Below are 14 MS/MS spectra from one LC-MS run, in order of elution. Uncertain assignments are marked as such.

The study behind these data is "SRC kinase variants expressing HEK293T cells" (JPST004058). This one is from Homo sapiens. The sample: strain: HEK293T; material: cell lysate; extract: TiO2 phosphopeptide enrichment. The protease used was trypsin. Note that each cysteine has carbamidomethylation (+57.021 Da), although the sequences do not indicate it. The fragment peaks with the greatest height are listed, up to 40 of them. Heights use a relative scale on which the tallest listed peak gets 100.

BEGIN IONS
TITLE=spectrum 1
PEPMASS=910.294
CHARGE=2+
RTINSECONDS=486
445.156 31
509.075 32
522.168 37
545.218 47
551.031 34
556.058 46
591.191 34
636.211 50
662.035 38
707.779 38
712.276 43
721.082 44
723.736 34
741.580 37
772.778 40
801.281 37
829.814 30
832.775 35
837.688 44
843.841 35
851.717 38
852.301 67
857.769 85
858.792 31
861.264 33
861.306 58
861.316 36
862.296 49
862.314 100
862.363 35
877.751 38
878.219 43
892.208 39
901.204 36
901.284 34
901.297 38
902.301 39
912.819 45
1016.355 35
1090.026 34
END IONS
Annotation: {"y5": 522.168, "y6 +N": 636.211, "b4": 445.156, "b15++": 857.769, "precursor-H3PO4++": 861.306, "precursor-H2O++": 901.284}
Interpretation: EEGEDDRDS(+79.97)ANGEDDS, 0.70
Neutral mass: 1818.573 Da

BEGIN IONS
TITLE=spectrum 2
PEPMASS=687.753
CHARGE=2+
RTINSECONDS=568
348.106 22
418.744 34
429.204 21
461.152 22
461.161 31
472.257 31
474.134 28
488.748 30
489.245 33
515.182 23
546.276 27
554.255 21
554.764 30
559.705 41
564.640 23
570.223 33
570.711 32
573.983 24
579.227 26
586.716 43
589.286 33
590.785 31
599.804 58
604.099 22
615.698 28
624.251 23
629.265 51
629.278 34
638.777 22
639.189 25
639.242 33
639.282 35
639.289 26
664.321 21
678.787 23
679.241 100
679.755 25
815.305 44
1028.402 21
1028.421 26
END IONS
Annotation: {"y5": 815.305, "y7 +NV": 1028.402, "y8++ +E": 579.227, "b4": 461.152, "y8-H2O++": 570.223, "y8-NH3++": 570.711, "precursor-NH3++": 679.241}
Interpretation: CGENVY(+79.97)QCHK, 0.65
Neutral mass: 1373.491 Da

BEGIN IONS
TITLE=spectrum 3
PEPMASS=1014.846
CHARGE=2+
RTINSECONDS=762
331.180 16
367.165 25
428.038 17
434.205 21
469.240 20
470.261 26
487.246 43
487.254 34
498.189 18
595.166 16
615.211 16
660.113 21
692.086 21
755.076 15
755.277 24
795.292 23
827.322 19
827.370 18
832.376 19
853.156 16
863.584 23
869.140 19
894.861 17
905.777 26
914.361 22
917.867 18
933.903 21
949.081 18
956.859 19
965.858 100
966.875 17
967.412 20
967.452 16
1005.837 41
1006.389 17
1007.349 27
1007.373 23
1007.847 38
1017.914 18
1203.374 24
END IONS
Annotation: {"y4": 487.254, "y6 +PY(+79.97)": 827.322, "y7 +S": 914.361, "y4-H2O": 469.240, "precursor-H3PO4++": 965.858, "precursor-H2O++": 1005.837}
Interpretation: HKS(+79.97)ES(+79.97)PCESPY(+79.97)PNEK, 0.25 or HKSES(+79.97)PCES(+79.97)PY(+79.97)PNEK, 0.05
The fragments leave the site open.
Neutral mass: 2027.677 Da

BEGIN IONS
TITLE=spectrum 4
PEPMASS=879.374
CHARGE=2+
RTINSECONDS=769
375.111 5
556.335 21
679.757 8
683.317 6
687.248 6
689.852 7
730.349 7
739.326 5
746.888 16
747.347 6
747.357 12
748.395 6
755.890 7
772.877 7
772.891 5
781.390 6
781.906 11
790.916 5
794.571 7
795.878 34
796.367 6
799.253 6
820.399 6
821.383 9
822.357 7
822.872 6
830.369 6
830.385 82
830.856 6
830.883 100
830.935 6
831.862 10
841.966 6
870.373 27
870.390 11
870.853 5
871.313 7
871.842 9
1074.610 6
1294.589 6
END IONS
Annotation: {"y5": 683.317, "y6 +F": 830.385, "b5": 747.347, "precursor-H2O++": 870.373, "precursor-NH3++": 870.853}
Interpretation: LYKVY(+79.97)T(+79.97)FNS(+79.97)VRK, 0.10 or LY(+79.97)KVYT(+79.97)FNS(+79.97)VRK, 0.10 or LY(+79.97)KVY(+79.97)TFNS(+79.97)VRK, 0.05
The fragments leave the site open.
Neutral mass: 1756.733 Da

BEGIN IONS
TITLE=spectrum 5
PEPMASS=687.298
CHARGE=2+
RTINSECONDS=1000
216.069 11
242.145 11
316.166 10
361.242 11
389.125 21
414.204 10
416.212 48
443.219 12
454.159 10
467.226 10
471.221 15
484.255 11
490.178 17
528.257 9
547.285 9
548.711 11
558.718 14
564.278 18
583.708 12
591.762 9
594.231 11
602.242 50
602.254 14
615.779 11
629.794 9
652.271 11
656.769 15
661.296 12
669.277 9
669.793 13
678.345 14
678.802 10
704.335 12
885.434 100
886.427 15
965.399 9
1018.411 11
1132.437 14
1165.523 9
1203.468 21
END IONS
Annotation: {"y3 +EYR": 467.226, "y4 +P": 564.278, "y10": 1132.437, "y11 +A": 1203.468, "y11++": 602.242, "b3 +AVA": 242.145, "b5 +N(+0.98)G": 414.204, "b6 +G": 471.221, "y6-H3PO4": 704.335}
Interpretation: AVAN(+0.98)GGTAS(+79.97)PEYR, 0.75
Neutral mass: 1372.581 Da

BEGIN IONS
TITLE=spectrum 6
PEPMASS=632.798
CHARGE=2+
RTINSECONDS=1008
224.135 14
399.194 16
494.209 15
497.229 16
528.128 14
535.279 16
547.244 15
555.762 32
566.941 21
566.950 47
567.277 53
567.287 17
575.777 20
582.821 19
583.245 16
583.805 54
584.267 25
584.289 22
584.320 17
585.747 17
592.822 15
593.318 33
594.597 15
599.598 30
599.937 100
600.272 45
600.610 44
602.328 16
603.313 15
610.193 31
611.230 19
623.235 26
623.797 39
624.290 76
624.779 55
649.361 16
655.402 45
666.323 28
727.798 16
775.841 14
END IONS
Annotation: {"y6": 655.402, "y9++ +PY(+79.97)D": 555.762, "y10++ +G": 584.267, "b5": 610.193, "y9-NH3++": 547.244, "a3": 224.135, "precursor-H3PO4++": 583.805, "precursor-H2O++": 623.797, "precursor-NH3++": 624.290}
Interpretation: PGPY(+79.97)DRPIGGR, 0.45
Neutral mass: 1263.581 Da

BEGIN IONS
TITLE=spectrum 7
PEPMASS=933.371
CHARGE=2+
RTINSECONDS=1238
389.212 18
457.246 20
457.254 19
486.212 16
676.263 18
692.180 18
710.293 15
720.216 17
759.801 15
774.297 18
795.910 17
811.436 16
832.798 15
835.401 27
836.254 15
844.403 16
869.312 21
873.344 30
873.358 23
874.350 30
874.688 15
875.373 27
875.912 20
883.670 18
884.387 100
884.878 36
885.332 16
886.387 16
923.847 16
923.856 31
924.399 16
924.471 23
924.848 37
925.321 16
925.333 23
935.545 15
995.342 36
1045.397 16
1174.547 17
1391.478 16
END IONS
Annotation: {"y4": 457.254, "y8": 811.436, "y11 +PVS(+79.97)": 1174.547, "b5": 692.180, "b12-H2O": 1391.478, "precursor-H3PO4++": 884.387, "precursor-NH3++": 924.848}
Interpretation: RNS(+79.97)SS(+79.97)PVS(+79.97)PASVPGQR, 0.20 or RNSS(+79.97)S(+79.97)PVS(+79.97)PASVPGQR, 0.15
The fragments leave the site open.
Neutral mass: 1864.727 Da

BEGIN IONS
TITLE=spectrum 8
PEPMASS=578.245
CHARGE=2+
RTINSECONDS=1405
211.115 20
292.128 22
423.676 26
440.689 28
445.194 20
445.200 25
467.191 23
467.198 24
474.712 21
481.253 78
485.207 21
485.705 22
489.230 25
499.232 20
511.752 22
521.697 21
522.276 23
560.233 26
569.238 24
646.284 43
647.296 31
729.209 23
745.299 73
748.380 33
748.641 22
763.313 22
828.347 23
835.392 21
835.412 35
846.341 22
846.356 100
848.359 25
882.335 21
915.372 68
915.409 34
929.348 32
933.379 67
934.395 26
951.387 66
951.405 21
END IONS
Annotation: {"y2 +SW": 292.128, "b7": 763.313, "b9 +TS": 951.387, "y6-H3PO4": 646.284, "b2-NH3": 211.115, "b5-H3PO4": 481.253, "b7-H2O": 745.299, "b8-H2O": 846.356, "b8-H2O++": 423.676, "b9-H2O": 933.379, "b9-H2O++": 467.198, "precursor-H2O++": 569.238}
Interpretation: ARPSS(+79.97)PSTSW, 0.60 or ARPS(+79.97)SPSTSW, 0.25
The fragments leave the site open.
Neutral mass: 1154.475 Da

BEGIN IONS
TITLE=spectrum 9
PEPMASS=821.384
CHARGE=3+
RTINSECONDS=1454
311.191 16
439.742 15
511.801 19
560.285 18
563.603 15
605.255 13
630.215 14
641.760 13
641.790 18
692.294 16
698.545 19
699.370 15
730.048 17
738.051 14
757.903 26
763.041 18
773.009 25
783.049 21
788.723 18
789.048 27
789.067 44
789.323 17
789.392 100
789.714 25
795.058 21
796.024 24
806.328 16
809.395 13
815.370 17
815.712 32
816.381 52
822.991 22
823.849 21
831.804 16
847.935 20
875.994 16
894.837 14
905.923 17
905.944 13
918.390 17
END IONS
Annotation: {"y6": 809.395, "y9++ +PGR": 560.285, "y15++": 905.944, "y10-H2O++": 641.790, "precursor-H3PO4+++": 788.723, "precursor-H2O+++": 815.370, "precursor-NH3+++": 815.712}
Interpretation: SGTT(+79.97)PKPVINST(+79.97)PGRT(+79.97)PLRDK, 0.10 or SGTT(+79.97)PKPVINS(+79.97)TPGRT(+79.97)PLRDK, 0.10 or S(+79.97)GTTPKPVINST(+79.97)PGRT(+79.97)PLRDK, 0.05
The fragments leave the site open.
Neutral mass: 2461.130 Da

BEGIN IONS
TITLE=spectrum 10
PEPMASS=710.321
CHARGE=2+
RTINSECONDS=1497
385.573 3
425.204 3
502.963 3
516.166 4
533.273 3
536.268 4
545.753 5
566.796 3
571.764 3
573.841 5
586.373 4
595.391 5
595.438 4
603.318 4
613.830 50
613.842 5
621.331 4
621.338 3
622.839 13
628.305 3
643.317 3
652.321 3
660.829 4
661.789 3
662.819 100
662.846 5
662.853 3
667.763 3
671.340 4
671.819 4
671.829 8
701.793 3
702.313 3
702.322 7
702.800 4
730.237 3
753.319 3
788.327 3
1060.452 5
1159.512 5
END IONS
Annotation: {"y5": 621.338, "y6 +S(+79.97)": 788.327, "y9 +NGT": 1060.452, "y10 +V": 1159.512, "y11++ +Y": 661.789, "y5-H2O": 603.318, "precursor-NH3++": 701.793}
Interpretation: PYVNGTS(+79.97)PVYSR, 0.75 or PYVNGTSPVYS(+79.97)R, 0.05
The fragments leave the site open.
Neutral mass: 1418.627 Da

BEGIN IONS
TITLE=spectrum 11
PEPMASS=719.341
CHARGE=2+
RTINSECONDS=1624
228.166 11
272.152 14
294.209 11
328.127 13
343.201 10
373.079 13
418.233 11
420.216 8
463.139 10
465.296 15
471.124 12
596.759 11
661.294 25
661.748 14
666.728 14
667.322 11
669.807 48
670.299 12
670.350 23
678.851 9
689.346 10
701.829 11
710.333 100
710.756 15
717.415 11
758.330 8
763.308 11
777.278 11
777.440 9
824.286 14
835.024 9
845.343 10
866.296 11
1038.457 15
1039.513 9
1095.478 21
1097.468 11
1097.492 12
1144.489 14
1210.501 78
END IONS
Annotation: {"y8": 1038.457, "y9 +G": 1095.478, "y10 +N(+0.98)": 1210.501, "y11++ +K": 669.807, "b2 +VK": 228.166, "b3 +N(+0.98)": 343.201, "b7": 845.343, "b10 +EGI": 1144.489, "y7-H3PO4++": 420.216, "y10-H2O++": 596.759, "y11-NH3++": 661.294, "precursor-H3PO4++": 670.350, "precursor-H2O++": 710.333}
Interpretation: VKN(+0.98)GTT(+79.97)YEGIFK, 0.55
Neutral mass: 1436.667 Da

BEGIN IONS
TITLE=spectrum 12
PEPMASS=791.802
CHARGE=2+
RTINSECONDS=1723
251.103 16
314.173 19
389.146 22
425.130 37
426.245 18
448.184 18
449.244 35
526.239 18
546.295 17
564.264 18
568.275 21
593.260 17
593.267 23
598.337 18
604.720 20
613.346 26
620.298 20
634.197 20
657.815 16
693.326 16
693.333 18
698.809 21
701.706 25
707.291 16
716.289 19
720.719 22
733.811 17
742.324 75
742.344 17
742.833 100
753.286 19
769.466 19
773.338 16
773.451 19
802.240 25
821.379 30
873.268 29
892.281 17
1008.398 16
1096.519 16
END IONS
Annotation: {"b3 +VVD": 314.173, "b5 +YS": 564.264, "y7-H2O": 873.268, "y9-H3PO4": 1008.398, "b7-H2O": 821.379}
Interpretation: VVDYSQFQES(+79.97)DDA, 0.35 or VVDYS(+79.97)QFQESDDA, 0.25
The fragments leave the site open.
Neutral mass: 1581.589 Da

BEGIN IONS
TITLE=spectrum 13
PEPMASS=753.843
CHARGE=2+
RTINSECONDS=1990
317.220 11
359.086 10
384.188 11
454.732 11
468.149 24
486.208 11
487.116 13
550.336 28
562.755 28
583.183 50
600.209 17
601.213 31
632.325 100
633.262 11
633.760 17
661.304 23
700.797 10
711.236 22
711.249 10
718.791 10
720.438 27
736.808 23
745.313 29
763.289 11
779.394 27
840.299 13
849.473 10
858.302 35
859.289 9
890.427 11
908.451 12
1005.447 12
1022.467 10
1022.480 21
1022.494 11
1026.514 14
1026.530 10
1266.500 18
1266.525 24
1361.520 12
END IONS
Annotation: {"y4": 550.336, "y6 +AV": 720.438, "y7 +E": 849.473}
Interpretation: ANNY(+79.97)NEAVYLVR picked at isotope +1, 0.45 or ANN(+0.98)Y(+79.97)NEAVYLVR, 0.10 or ANNY(+79.97)N(+0.98)EAVYLVR, 0.10
A deamidated peptide is hard to tell from a heavier isotope of the unmodified one.
Neutral mass: 1505.671 Da (M+1 peak)

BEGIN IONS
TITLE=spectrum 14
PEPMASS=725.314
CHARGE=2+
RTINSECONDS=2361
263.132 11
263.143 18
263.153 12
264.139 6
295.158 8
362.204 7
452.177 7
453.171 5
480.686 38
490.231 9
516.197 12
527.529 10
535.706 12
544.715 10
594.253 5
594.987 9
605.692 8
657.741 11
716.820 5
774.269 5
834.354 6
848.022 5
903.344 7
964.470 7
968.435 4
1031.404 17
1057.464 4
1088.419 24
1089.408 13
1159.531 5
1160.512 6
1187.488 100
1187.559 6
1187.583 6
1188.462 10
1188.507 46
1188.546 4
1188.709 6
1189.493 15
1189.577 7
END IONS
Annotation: {"y2 +PF": 263.143, "y3 +V": 362.204, "b7": 903.344, "b7++": 452.177, "b8++ +G": 480.686, "b9 +A": 1031.404, "b9++": 516.197, "b10 +G": 1088.419, "b10++": 544.715, "b11 +V": 1187.488, "b11++": 594.253, "b3-H2O": 453.171, "b10-H2O++": 535.706}
Interpretation: RAY(+79.97)ETMAGAGVPF, 0.40
Neutral mass: 1448.613 Da